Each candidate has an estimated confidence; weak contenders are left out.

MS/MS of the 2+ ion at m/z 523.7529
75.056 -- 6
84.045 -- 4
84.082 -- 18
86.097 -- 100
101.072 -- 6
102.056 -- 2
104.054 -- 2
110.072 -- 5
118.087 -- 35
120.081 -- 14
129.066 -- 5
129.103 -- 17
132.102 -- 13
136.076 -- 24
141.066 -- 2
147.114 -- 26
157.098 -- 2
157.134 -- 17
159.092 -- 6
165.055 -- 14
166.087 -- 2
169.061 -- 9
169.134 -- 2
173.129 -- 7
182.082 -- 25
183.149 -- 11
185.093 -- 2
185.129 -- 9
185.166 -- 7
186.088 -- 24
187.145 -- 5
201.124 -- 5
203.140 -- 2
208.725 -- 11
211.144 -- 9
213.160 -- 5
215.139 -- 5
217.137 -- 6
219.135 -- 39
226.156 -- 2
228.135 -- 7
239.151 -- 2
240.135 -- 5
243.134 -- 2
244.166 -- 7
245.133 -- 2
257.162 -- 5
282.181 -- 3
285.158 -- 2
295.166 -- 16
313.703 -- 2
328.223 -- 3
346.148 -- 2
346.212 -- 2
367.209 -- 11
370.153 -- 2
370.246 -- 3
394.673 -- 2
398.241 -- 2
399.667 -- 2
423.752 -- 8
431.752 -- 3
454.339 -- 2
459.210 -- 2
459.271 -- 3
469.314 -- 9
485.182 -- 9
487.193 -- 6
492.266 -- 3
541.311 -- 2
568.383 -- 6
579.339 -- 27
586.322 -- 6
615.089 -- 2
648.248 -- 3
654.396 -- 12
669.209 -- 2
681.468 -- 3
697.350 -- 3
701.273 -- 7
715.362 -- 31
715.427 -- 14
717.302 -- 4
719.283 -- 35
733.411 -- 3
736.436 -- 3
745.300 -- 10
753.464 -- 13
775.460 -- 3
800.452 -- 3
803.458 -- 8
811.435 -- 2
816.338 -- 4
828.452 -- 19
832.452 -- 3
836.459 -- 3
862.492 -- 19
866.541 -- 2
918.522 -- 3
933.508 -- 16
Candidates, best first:
1. TMHDYAPLV (prob. 99%)
PTMs: none; Formula: C47H71N11O14S; Monoisotopic mass: 1045.4903 Da; Precursor error: +0.9 ppm; Matched intensity: 27%; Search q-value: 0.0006; Residues whose order the peaks leave open: T1-H3
Peaks accounted for: {"86.097": "L/I immonium", "104.054": "M immonium", "110.072": "H immonium", "118.087": "y1", "136.076": "Y immonium", "213.160": "y2-H2O", "282.181": "internal APL", "328.223": "y3", "370.153": "b3", "399.667": "b7-H2O++", "485.182": "b4", "487.193": "internal HDYA", "648.248": "b5", "701.273": "b6-H2O", "719.283": "b6", "816.338": "b7"}
Probably mixed in: GQVQKIVLY, 2+, precursor 524.31. Ions: y1 182.082, b2 186.088, b3 285.158, y2 295.166, b5 541.311, b6 654.396, b7 753.464

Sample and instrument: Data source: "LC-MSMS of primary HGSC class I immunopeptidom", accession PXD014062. Organism: Homo sapiens. Sample details: material: ovarian tumor tissue; clinical group: high-grade serous ovarian carcinoma; extract: MHC class I immunoprecipitated peptides (W6/32). The peptides were not produced by a protease digestion step. Acquisition instrument: Q Exactive HF.